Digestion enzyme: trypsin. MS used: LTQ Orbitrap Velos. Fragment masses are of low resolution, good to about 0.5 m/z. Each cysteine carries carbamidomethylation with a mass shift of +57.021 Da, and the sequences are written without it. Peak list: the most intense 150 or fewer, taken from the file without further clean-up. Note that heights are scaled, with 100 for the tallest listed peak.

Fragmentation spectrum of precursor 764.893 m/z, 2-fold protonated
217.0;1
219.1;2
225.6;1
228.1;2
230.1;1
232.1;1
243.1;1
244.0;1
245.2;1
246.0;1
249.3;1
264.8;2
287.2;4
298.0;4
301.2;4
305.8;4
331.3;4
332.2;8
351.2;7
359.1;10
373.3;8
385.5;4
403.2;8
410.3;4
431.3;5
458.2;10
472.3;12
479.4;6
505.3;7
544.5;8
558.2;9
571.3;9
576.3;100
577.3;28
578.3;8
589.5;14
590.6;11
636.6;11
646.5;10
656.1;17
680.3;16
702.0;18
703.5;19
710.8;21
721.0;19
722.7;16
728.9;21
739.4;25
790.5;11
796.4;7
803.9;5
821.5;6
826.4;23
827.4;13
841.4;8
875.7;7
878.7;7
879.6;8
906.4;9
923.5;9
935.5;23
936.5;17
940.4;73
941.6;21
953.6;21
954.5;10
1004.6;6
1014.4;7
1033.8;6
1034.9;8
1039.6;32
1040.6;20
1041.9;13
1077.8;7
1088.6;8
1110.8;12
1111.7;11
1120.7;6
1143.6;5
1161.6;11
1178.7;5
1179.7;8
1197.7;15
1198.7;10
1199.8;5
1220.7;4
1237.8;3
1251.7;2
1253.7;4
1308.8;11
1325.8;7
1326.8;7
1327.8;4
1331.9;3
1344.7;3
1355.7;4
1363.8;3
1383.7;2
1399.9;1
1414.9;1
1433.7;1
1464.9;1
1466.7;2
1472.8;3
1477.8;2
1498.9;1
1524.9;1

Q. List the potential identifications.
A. AFLSAVNSYPQFGK
Posterior probability: 99%

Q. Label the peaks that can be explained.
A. 351.2 y3, 479.4 y4, 576.3 y5, 739.4 y6, 826.4 y7, 940.4 y8, 1039.6 y9, 1110.8 y10, 1197.7 y11, 656.1 y12++, 332.2 b3, 589.5 b6, 703.5 b7, 790.5 b8, 953.6 b9, 1178.7 b11, 1325.8 b12, 923.5 y8-NH3, 1179.7 y11-H2O, 472.3 b5-H2O, 571.3 b6-H2O, 935.5 b9-H2O, 1161.6 b11-NH3, 1308.8 b12-NH3, 577.3 y5 M+1, 827.4 y7 M+1, 941.6 y8 M+1, 954.5 b9 M+1, 1040.6 y9 M+1, 1111.7 y10 M+1, 1198.7 y11 M+1, 1326.8 b12 M+1

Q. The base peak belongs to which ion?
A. Peak at m/z 576.3, assigned y5: the last 5 residues (PQFGK), charge 1+.

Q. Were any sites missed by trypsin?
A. No missed cleavages.